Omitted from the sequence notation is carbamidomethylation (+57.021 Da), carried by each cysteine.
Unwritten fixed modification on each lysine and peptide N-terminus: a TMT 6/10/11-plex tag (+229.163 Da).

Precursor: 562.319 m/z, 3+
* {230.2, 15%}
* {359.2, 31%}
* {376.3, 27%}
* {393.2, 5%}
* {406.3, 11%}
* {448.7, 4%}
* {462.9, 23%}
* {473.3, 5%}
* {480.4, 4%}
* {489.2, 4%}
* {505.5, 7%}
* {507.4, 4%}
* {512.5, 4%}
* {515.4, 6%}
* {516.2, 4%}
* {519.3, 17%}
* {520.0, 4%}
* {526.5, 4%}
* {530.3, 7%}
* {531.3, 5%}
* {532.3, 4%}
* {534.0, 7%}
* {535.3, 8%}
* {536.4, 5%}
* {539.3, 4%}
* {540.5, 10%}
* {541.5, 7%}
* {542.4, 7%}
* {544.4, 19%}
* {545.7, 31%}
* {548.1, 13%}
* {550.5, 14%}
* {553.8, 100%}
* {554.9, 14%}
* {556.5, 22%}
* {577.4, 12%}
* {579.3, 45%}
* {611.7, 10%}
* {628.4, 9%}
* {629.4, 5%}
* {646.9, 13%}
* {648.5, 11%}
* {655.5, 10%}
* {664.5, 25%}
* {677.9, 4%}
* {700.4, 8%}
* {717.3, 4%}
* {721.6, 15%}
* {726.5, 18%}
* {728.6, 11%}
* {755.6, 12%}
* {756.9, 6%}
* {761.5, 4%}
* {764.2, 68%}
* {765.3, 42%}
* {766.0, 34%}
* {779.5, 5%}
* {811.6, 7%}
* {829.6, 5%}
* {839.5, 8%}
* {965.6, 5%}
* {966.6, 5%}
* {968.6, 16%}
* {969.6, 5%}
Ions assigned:
mz,ion
553.8,y7++
579.3,b3+
359.2,y4++ or y1-NH3+
376.3,y1+
556.5,precursor-H2O+++
726.5,b4+
968.6,b6+
577.4,b8++
655.5,b9++
611.7,y8++
839.5,b5+
969.6,b6+ 13C
393.2,b1+
829.6,y5-NH3+
480.4,y6++
Possible identities:
* YADFIEANRK (confidence 0.99)
Calculated mass: 1683.9350 Da
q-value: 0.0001
Protein match: Rho GTPase-activating protein 21 (ARHGAP21, Q5T5U3)
Location: 1240-1249
Organism: Homo sapiens
Precursor neutral mass: 1683.935 Da

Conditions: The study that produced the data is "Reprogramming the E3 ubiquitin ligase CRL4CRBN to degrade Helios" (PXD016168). Source species: Homo sapiens. The sample: run type: fraction series; strain: Jurkat; material: cells; health: T-cell acute lymphoblastic leukemia cell line; time: 4 hours; tmt channels: vehicle (DMSO) x3, ALV1 1 µM, ALV2 1 µM; fraction: 17. Proteolysis: trypsin. The fragmentation method was CID, and the measurements were made on Orbitrap Fusion Lumos. The fragment scans are low resolution (about ±0.5 m/z).